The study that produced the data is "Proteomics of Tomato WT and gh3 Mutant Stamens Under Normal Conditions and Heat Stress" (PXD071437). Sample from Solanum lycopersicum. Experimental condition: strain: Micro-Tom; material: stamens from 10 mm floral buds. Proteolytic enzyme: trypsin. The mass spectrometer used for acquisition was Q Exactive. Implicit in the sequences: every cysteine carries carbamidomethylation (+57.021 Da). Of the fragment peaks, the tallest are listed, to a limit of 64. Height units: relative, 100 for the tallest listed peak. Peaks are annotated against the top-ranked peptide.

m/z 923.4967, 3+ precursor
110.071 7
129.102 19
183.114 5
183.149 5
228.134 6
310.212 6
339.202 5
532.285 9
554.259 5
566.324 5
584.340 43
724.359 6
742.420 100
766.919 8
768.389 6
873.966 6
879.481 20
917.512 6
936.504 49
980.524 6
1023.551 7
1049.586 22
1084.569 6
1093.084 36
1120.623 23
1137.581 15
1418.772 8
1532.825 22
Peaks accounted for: y(6) (532.285), y(8) (742.420), y(9) (879.481), y(10) (936.504), y(11) (1049.586), y(12) (1120.623), y(16) (1418.772), y(17) (1532.825), y(17)²⁺ (766.919), y(23)²⁺ (1093.084), b(5) (584.340), b(9) (1023.551), b(10) (1137.581), b(15)²⁺ (768.389), y(23)-NH3²⁺ (1084.569), b(3)-NH3 (339.202), b(5)-H2O (566.324), b(14)-NH3²⁺ (724.359), internal-LN (228.134), internal-PENVN (554.259), imm(H) (110.071)
Peptide call: KLNLDPENVNVNGGALALGHPLGATGAR (very likely, 90%)
Chemical formula: C119H198N38O38; Calculated monoisotopic mass: 2767.4729 Da; Bonds covered: 12 of 27; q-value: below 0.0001; Protein match: acetyl-CoA C-acyltransferase (A0A3Q7I392); Position in protein: 424-451; Taxon: Solanum lycopersicum; Neutral mass: 2767.468 Da